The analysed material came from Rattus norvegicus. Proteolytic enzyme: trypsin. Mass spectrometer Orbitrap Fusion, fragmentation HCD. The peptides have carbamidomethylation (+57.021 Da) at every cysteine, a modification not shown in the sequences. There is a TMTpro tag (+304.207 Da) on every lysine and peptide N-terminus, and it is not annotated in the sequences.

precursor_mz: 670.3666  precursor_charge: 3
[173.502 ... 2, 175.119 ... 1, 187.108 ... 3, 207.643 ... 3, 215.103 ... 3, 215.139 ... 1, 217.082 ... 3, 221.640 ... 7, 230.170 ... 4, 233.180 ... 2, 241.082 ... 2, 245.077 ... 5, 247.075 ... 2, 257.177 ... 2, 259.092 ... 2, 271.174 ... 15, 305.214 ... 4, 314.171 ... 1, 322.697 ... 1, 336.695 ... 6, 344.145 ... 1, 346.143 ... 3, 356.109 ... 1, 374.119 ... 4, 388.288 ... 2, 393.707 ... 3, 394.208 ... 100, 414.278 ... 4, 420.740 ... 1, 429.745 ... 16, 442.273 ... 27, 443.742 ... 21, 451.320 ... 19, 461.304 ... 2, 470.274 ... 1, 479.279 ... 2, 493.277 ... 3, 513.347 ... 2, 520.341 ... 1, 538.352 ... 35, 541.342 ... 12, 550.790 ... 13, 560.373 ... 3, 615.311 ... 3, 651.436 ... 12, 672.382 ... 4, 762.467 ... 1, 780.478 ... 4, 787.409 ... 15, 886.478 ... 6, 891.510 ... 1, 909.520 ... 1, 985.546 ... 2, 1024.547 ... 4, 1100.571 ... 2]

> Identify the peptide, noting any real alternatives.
{"HVMDVVDEELSK": 0.99}

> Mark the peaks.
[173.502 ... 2 ?, 175.119 ... 1 ?, 187.108 ... 3 internal DV-CO, 207.643 ... 3 ?, 215.103 ... 3 internal DV, 215.139 ... 1 ?, 217.082 ... 3 internal DE-CO, 221.640 ... 7 b1^2, 230.170 ... 4 ?, 233.180 ... 2 ?, 241.082 ... 2 internal EE-H2O, 245.077 ... 5 internal DE, 247.075 ... 2 internal MD, 257.177 ... 2 ?, 259.092 ... 2 internal EE, 271.174 ... 15 b2^2, 305.214 ... 4 whole tag, 314.171 ... 1 internal DVV, 322.697 ... 1 ?, 336.695 ... 6 b3^2, 344.145 ... 1 internal VDE, 346.143 ... 3 internal VMD, 356.109 ... 1 internal DEE-H2O, 374.119 ... 4 internal DEE, 388.288 ... 2 ?, 393.707 ... 3 ?, 394.208 ... 100 b4^2, 414.278 ... 4 a1, 420.740 ... 1 ?, 429.745 ... 16 ?, 442.273 ... 27 b1, 443.742 ... 21 b5^2, 451.320 ... 19 y1, 461.304 ... 2 ?, 470.274 ... 1 ?, 479.279 ... 2 ?, 493.277 ... 3 b6^2, 513.347 ... 2 a2, 520.341 ... 1 y2-H2O, 538.352 ... 35 y2, 541.342 ... 12 b2, 550.790 ... 13 b7^2, 560.373 ... 3 ?, 615.311 ... 3 b8^2, 651.436 ... 12 y3, 672.382 ... 4 b3, 762.467 ... 1 y4-H2O, 780.478 ... 4 y4, 787.409 ... 15 b4, 886.478 ... 6 b5, 891.510 ... 1 y5-H2O, 909.520 ... 1 y5, 985.546 ... 2 b6, 1024.547 ... 4 y6, 1100.571 ... 2 b7]

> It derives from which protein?
Lon protease homolog, mitochondrial (Lonp1, Q924S5), residues 423 to 434.

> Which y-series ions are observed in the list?
y1, y2, y3, y4, y5 and y6.

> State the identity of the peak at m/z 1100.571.
Peak at m/z 1100.571, assigned b7: the first 7 residues (HVMDVVD), charge 1+.